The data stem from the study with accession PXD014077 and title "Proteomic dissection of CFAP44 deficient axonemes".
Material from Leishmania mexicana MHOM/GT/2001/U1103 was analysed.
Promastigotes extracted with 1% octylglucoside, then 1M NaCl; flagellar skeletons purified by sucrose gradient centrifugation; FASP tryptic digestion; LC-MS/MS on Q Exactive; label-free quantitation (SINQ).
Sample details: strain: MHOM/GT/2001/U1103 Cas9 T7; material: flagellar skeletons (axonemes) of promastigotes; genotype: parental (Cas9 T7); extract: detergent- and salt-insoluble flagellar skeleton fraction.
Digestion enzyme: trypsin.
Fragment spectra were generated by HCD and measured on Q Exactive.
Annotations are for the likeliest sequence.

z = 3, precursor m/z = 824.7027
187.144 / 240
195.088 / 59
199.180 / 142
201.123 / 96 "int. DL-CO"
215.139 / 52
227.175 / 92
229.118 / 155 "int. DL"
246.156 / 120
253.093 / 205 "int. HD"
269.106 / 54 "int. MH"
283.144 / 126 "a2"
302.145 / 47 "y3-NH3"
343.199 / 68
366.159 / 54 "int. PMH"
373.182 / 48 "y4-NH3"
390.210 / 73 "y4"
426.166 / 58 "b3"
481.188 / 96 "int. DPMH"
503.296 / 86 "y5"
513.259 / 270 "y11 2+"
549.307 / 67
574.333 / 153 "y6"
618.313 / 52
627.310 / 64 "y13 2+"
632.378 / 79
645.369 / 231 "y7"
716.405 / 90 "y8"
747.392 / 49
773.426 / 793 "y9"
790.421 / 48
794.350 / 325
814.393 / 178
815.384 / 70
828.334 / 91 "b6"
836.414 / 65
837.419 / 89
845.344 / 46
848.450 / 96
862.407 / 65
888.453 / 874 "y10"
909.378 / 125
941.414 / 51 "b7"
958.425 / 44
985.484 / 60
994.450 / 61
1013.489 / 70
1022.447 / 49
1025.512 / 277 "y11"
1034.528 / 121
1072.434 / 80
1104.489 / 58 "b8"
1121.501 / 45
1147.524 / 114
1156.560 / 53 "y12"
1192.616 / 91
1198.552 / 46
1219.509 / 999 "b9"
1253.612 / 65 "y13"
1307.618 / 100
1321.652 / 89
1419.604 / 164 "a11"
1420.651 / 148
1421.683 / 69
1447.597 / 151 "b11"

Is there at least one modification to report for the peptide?
No, there is none to report.

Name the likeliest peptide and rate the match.
FYDMRDLYDPMHDGAAALAGSR
Match probability: 90%

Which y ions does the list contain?
y4, y5, y6, y7, y8, y9, y10, y11, y12 and y13.

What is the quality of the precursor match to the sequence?
With a calculated m/z of 824.7072, the error comes to -5.5 ppm.

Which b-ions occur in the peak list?
b3, b6, b7, b8, b9 and b11.

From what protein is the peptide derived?
PDZ domain-containing protein (LMXM_12_1120, E9AP12), residues 700 to 721.